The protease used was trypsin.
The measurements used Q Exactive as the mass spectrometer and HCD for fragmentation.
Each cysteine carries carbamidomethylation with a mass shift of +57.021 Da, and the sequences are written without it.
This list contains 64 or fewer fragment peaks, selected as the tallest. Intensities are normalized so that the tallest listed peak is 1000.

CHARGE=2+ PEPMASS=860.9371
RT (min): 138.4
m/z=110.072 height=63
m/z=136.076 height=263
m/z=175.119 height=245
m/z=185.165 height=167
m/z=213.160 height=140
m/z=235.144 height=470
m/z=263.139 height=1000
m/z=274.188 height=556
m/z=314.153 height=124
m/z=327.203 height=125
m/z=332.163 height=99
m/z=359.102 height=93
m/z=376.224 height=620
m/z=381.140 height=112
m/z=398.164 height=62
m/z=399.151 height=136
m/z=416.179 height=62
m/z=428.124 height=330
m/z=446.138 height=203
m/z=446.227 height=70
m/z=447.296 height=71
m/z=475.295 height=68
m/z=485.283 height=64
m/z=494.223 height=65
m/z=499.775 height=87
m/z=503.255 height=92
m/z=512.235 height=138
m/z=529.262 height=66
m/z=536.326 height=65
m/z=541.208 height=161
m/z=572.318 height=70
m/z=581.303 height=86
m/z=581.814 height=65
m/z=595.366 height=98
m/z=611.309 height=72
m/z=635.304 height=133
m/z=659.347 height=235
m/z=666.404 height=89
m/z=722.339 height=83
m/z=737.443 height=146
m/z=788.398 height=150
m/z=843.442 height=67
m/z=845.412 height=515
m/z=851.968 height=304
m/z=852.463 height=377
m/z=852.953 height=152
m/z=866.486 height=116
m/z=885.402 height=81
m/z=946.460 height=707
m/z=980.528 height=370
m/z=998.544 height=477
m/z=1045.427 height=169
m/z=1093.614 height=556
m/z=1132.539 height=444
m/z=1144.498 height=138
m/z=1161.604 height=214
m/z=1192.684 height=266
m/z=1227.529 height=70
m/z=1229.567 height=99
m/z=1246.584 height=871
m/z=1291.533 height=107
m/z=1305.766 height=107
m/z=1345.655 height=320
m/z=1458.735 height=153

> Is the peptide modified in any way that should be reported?
No.

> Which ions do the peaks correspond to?
| m/z | ion |
|---|---|
| 136.08 | Imm-Y |
| 175.12 | y1 |
| 185.17 | int. VL-CO |
| 213.16 | int. VL |
| 235.14 | a2 |
| 263.14 | b2 |
| 274.19 | y2 |
| 327.20 | int. LVN |
| 376.22 | b3 |
| 447.30 | a4 |
| 475.30 | b4 |
| 503.26 | y4 |
| 659.35 | y6 |
| 788.40 | y7 |
| 845.41 | y8 |
| 946.46 | y9 |
| 1132.54 | y10 |
| 1229.57 | y11-NH3 |
| 1246.58 | y11 |
| 1345.66 | y12 |
| 1458.74 | y13 |

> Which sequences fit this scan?
YVLVNWTGEGVNDVR - 99%
Further peaks fit a co-eluting peptide: QGTELVLNEAAGHLLR/2 at m/z 860.98, with b4 416.18, b5 529.26, y5 595.37, y6 666.40, y7 737.44, y8 866.49, y9 980.53, y10 1093.61, y11 1192.68, y12 1305.77